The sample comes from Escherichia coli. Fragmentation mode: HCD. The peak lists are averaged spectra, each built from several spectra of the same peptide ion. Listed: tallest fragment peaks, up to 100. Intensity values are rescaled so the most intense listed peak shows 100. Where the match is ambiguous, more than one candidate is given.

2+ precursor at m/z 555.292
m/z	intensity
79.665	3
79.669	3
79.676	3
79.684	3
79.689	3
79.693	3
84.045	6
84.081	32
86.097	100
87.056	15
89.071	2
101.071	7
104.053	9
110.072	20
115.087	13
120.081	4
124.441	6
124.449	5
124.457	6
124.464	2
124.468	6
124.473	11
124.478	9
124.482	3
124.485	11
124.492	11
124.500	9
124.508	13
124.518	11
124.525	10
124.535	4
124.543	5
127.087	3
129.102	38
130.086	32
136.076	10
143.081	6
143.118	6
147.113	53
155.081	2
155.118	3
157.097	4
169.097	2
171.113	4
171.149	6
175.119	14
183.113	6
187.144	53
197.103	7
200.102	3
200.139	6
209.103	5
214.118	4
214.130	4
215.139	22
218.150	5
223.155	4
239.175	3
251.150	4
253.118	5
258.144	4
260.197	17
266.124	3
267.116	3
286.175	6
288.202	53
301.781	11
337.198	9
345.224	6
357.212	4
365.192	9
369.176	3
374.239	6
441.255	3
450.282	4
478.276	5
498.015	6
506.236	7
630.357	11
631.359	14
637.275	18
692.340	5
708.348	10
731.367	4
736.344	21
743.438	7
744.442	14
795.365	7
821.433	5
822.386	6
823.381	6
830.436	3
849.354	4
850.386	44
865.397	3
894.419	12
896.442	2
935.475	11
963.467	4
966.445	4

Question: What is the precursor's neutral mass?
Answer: That works out to 1108.569 Da: (m/z − 1.00728) × 2.

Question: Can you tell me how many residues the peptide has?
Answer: 9 residues long.

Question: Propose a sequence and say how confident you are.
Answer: GRYEMVNIK [99%]

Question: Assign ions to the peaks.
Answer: 84.045 [imm(E-H2O)] | 84.081 [imm(K-NH3)] | 86.097 [imm(L/I)] | 87.056 [imm(N)] | 104.053 [imm(M)] | 129.102 [y1-H2O] | 130.086 [y1-NH3] | 136.076 [imm(Y)] | 147.113 [y1] | 197.103 [b2-NH3] | 214.130 [b2] | 260.197 [y2] | 357.212 [y3-NH3] | 374.239 [y3] | 506.236 [b4] | 637.275 [b5] | 708.348 [a6] | 736.344 [b6] | 822.386 [a7] | 823.381 [a7 iso1] | 850.386 [b7] | 935.475 [a8] | 963.467 [b8]

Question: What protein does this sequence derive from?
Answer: L-Ala-D/L-Glu epimerase (ycjG, P51981), residues 239 to 247.

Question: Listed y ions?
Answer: y1, y2 and y3.

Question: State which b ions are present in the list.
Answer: b2, b4, b5, b6, b7 and b8.